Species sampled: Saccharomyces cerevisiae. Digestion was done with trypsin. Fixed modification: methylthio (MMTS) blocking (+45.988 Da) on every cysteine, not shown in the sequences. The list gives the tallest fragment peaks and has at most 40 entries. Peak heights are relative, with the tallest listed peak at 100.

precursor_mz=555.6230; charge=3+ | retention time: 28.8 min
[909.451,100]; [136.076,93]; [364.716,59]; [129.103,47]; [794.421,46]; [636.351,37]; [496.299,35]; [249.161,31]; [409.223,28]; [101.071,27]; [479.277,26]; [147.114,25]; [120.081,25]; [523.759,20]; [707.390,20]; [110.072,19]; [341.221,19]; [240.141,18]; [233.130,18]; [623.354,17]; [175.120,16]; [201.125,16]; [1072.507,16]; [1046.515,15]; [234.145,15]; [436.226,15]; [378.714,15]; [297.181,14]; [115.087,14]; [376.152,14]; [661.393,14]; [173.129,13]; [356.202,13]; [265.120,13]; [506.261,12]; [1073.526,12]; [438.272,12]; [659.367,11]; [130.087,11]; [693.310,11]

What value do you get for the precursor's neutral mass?
Applying (m/z − 1.00728) × 3 yields 1663.847 Da.

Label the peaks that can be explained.
120.081,immonium F
136.076,immonium Y
175.120,y(1)
240.141,b(4)-NH3++
297.181,b(5)++
376.152,int PYD
378.714,b(6)++
409.223,y(3)
436.226,b(7)++
479.277,b(4)-NH3
496.299,b(4)
506.261,b(9)-H2O++
636.351,y(5)
707.390,y(6)
794.421,y(7)
909.451,y(8)
1072.507,y(9)

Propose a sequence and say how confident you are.
RKPNPYDSANIFSR, very strong, 99%

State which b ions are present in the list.
b4, b5, b6 and b7.

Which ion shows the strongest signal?
The ion y(8) accounts for m/z 909.451: the last 8 residues (DSANIFSR), charge 1+.

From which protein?
Metal resistance protein YCF1 (YCF1, P39109), residues 207 to 220.